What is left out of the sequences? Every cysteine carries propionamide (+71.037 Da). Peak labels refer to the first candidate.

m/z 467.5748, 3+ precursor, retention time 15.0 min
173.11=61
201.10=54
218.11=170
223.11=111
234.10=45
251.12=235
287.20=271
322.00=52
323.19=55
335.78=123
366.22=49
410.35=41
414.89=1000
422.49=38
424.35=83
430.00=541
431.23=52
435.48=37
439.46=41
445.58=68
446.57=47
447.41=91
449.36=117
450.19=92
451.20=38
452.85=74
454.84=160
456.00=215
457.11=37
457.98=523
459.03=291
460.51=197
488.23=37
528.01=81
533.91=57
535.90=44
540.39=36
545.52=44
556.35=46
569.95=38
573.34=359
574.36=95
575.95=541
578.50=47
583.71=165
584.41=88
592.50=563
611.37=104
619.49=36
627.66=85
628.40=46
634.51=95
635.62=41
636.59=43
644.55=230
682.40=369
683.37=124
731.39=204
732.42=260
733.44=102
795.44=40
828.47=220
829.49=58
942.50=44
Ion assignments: 218.11 y2, 731.39 y6, 366.22 y6²⁺, 828.47 y7, 414.89 y7²⁺, 942.50 y8, 540.39 y9²⁺, 575.95 y10²⁺, 644.55 y11²⁺, 430.00 y11³⁺, 251.12 b2, 573.34 b5, 287.20 b5²⁺, 335.78 b6²⁺, 528.01 b9²⁺, 592.50 b10²⁺, 627.66 b11²⁺, 201.10 y2-NH3, 556.35 b5-NH3, 223.11 a2, 574.36 b5 isotope, 829.49 y7 isotope
Top candidate: IHAHNPPCLEAK - 0.99
Chemical formula: C61H97N19O17S
Precursor mass error: -0.3 ppm
Backbone bonds with an ion: 9 of 11
Precursor neutral mass: 1399.703 Da
Order not fixed by the main ion series: P7-L9

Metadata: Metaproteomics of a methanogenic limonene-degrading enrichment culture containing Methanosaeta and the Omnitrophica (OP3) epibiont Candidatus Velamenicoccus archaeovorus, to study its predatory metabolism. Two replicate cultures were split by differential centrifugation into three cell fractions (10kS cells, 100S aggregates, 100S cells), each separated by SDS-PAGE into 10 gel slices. Sample details: run type: fraction series; organism: Methanosaeta and Candidatus Velamenicoccus archaeovorus (enrichment culture); material: cells; medium: methanogenic medium with limonene as carbon source; fraction: gel slice 10. The proteins underwent trypsin digestion. Acquired on LTQ Orbitrap Velos with CID. Fragment m/z values are accurate only to about 0.5.